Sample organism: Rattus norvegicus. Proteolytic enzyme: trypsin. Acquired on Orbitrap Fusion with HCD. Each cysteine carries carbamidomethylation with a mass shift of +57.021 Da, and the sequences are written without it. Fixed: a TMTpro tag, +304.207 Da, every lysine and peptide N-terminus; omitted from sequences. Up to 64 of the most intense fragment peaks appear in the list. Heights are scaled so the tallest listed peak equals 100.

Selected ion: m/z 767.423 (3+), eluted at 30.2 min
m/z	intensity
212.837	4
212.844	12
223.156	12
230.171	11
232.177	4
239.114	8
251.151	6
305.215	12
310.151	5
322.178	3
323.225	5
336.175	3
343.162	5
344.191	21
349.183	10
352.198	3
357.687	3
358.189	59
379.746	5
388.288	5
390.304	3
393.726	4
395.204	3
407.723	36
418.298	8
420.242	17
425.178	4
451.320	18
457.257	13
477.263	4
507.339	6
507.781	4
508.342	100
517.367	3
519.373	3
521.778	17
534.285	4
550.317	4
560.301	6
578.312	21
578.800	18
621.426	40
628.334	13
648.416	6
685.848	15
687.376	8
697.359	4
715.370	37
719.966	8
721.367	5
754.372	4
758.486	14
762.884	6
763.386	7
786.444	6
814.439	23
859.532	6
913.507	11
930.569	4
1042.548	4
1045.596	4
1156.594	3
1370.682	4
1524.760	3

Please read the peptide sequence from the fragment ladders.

The precursor at m/z 767.423 with charge 3+ has a neutral mass of 2299.247 Da.

y ladder from the C-terminus, baseline water + proton = 19.018:
y1 451.320: +432.302 = K(+304.21)
y2 508.342: +57.022 = G
y3 621.426: +113.084 = L/I
y4 758.486: +137.060 = H
y5 859.532: +101.046 = T
y6 930.569: +71.037 = A
y7 1045.596: +115.027 = D
Going from the last y ion to the whole peptide (MH+): 1254.66 = a gap, left open

b series read N-terminus first; origin at a proton (1.007):
b1 420.242: +419.235 = D with the terminal +304.21
b2 477.263: +57.021 = G
b3 578.312: +101.049 = T
b4 715.370: +137.058 = H
b5 814.439: +99.069 = V
b6 913.507: +99.068 = V
b7 1042.548: +129.041 = E
b8 1156.594: +114.046 = N
b10 1370.682: +214.088 = a gap (could be D + V, in either order)

Given the precursor mass, the b ion at 1156.594 and the y ion at 1045.596 break bonds that are 99.07 apart: V

The match is DGTHVVENVDATHIGK (calculated mass 2299.242 Da). The steps do not tell L from I, so the letters chosen there are not shown by the ladders.

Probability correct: 0.99
Assigned peaks: 223.156: int(HI-CO) | 239.114: int(TH) | 251.151: int(HI) | 305.215: cleaved tag | 310.151: int(ATH) | 343.162: int(VEN) | 349.183: b4-H2O²⁺ | 352.198: int(THI) | 358.189: b4²⁺ | 379.746: y4²⁺ | 395.204: int(GTHV) | 407.723: b5²⁺ | 420.242: b1 | 425.178: int(DATH) | 451.320: y1 | 457.257: b6²⁺ | 477.263: b2 | 508.342: y2 | 521.778: b7²⁺ | 550.317: a3 | 560.301: b3-H2O | 578.312: b3 | 578.800: b8²⁺ | 621.426: y3 | 628.334: b9²⁺ | 685.848: b10²⁺ | 687.376: a4 | 697.359: b4-H2O | 715.370: b4 | 721.367: b11²⁺ | 758.486: y4 | 762.884: b12-H2O²⁺ | 763.386: b12-H2O²⁺ M+1 | 786.444: a5 | 814.439: b5 | 859.532: y5 | 913.507: b6 | 930.569: y6 | 1042.548: b7 | 1045.596: y7 | 1156.594: b8 | 1370.682: b10 | 1524.760: b12-H2O